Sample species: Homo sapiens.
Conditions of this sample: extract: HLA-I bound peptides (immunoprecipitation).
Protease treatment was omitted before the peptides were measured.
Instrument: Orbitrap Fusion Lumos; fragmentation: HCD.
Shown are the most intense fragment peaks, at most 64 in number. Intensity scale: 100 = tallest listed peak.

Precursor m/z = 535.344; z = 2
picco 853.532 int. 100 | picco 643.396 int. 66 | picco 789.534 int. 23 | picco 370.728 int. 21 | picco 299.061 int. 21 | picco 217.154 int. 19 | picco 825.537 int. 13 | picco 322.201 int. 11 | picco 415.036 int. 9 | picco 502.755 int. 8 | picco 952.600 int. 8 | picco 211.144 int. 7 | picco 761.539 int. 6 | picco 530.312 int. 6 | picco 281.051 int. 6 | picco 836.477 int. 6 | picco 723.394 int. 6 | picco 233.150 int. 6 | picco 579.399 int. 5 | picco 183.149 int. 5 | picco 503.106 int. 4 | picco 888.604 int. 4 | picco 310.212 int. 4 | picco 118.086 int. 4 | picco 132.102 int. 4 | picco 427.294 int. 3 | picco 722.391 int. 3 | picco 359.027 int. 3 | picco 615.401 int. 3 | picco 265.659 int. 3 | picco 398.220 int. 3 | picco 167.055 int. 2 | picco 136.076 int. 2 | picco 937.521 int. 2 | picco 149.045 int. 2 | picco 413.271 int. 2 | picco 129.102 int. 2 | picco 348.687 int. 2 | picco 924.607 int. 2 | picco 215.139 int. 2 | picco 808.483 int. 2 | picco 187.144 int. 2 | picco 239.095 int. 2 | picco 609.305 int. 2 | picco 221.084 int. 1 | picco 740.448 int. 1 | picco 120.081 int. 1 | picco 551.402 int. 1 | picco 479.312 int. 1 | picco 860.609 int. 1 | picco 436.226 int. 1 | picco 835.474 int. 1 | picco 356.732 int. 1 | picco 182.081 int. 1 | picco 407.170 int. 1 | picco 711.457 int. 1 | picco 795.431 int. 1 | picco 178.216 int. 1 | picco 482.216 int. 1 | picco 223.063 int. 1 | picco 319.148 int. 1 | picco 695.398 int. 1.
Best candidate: RM[Oxidation]IILPLVV
How sure: very strong
Elemental formula: C50H92N12O11S
Bonds covered: 5 of 8
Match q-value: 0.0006
Residues whose order the peaks leave open: R1-I4
Ions assigned: 853.532 = b7 | 643.396 = b5 | 789.534 = b7-CH4SO | 370.728 = b6²⁺ | 217.154 = y2 | 825.537 = a7 | 322.201 = b5²⁺ | 952.600 = b8 | 211.144 = internal-LP | 530.312 = b4 | 579.399 = b5-CH4SO | 183.149 = internal-LP-CO | 888.604 = b8-CH4SO | 310.212 = internal-PLV | 118.086 = y1 | 427.294 = y4 | 615.401 = a5 | 265.659 = b4²⁺ | 924.607 = a8 | 740.448 = b6